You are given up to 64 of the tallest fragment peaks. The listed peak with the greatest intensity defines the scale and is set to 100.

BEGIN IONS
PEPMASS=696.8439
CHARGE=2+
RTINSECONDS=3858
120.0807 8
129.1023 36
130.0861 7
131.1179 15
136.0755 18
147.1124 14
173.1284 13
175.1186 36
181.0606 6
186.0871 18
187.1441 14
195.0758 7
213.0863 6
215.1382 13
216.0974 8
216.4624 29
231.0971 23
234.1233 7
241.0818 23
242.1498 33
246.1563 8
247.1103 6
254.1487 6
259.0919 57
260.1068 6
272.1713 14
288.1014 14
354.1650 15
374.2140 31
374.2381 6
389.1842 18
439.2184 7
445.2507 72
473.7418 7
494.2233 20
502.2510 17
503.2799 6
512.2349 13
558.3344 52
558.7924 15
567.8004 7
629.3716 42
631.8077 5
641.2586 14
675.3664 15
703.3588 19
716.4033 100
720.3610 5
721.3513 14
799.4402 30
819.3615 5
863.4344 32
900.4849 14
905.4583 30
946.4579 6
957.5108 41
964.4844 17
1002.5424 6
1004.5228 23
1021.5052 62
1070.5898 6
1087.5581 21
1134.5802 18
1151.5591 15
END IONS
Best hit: EELGTM[Oxidation]SAIAGAAR 99%
Molecular formula: C56H97N17O22S
Error: +1.3 ppm
Intensity explained: 59%
Observed mass: 1391.673 Da
Residues whose order the peaks leave open: G11-A12
Peak labels:
ion	m/z
y8	716.4033
y5	445.2507
y11	1021.5052
b2	259.0919
y6	558.3344
y7	629.3716
y11-CH4SO	957.5108
y1	175.1186
internal IAG	242.1498
y9	863.4344
y4	374.2140
y9-CH4SO	799.4402
b2-H2O	241.0818
a2	231.0971
y11-H2O++	502.2510
y10	964.4844
b3-H2O	354.1650
y12-H2O++	558.7924
y10-CH4SO	900.4849
b5-H2O	512.2349
y2	246.1563
y12++	567.8004
y10-H2O++	473.7418
y12-CH4SO	1070.5898

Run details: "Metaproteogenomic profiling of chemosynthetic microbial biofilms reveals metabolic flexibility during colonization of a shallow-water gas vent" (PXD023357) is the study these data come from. Metaproteogenomic study of filamentous chemosynthetic microbial biofilms at a shallow-water CO2/H2S gas vent, comparing a young biofilm (grown 4 days on glass slides) with an established filament community on rocks. One sample of each stage was analysed by label-free metaproteomics, with metagenomes used for protein identification. Conditions of this sample: organism: microbial mat metagenome (Epsilon- and Gammaproteobacteria); material: filamentous microbial biofilm; setting: shallow-water marine gas vent, about 3 m depth; extract: total protein, Laemmli buffer and urea, in-gel trypsin digest; method: label-free nanoLC-MS/MS, C18, Q Exactive HF, data-dependent acquisition. Protease: trypsin.